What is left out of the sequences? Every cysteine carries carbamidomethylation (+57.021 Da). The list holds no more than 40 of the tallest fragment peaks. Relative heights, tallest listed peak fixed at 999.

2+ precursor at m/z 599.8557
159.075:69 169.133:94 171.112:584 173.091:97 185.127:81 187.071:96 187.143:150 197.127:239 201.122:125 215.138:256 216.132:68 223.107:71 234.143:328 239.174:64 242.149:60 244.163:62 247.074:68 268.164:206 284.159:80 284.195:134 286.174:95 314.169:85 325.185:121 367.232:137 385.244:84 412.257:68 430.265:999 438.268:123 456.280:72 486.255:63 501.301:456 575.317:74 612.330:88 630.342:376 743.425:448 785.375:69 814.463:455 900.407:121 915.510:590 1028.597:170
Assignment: AVITALEAPVSK
Probability: 99%
PTMs: none; Matched intensity: 86%; Bonds covered: 8 of 11; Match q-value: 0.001; Residues whose order the peaks leave open: A1-V2, P9-V10, S11-K12
Annotated peaks: y4 (430.265) | y9 (915.510) | b2 (171.112) | y5 (501.301) | y8 (814.463) | y7 (743.425) | y6 (630.342) | y2 (234.143) | internal-IT (215.138) | internal-PV (197.127) | internal-APV (268.164) | y10 (1028.597) | internal-IT-CO (187.143) | b4-H2O (367.232) | b3 (284.195) | b5-H2O (438.268) | internal-TA (173.091) | internal-ITA (286.174) | internal-PV-CO (169.133) | y6-H2O (612.330) | internal-ALE (314.169) | b4 (385.244) | internal-AL (185.127) | internal-PVS (284.159) | b5 (456.280) | y2-H2O (216.132) | y4-H2O (412.257)

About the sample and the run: Cleavage enzyme: trypsin. Acquisition was done on Q Exactive.